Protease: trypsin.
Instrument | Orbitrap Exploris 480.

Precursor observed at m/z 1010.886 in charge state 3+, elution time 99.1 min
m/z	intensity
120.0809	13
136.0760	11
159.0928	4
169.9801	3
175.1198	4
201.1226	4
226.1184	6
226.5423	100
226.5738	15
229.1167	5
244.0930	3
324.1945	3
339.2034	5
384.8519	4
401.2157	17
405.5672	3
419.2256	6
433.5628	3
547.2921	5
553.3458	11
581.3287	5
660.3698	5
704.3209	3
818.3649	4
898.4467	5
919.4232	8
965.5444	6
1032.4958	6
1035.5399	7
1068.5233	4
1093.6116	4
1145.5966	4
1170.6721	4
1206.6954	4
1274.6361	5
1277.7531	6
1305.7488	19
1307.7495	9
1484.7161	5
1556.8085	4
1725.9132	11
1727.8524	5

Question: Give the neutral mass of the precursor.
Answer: In daltons, 3029.636, from (m/z − 1.00728) × 3.

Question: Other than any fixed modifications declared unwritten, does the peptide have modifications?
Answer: Nope.

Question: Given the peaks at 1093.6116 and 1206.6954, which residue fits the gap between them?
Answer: The difference is 113.0838, which corresponds to leucine or isoleucine (L/I), residue mass 113.0841.

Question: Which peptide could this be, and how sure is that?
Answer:
- RVSPIPSLDQLVPQLLELLTNTSDPER - 0.99

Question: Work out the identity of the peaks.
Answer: y1 175.1198, y3 401.2157, y6 704.3209, y7 818.3649, y8 919.4232, y9 1032.4958, y10 1145.5966, y11 1274.6361, y15 1725.9132, b5 553.3458, b9 965.5444, b10 1093.6116, b11 1206.6954, b12 1305.7488, b2-NH3++ 120.0809, internal PQL 339.2034, internal PQLLE 581.3287

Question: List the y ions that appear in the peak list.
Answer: y1, y3, y6, y7, y8, y9, y10, y11 and y15.

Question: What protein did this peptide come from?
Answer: Dihydroxyacetone kinase (FOMPIDRAFT_1023465, S8FHL0, Fomitopsis schrenkii), residues 233 to 259.

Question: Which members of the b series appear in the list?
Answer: b5, b9, b10, b11 and b12.

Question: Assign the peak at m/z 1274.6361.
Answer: Identity of m/z 1274.6361: y11 - the last 11 residues (ELLTNTSDPER), charge 1+.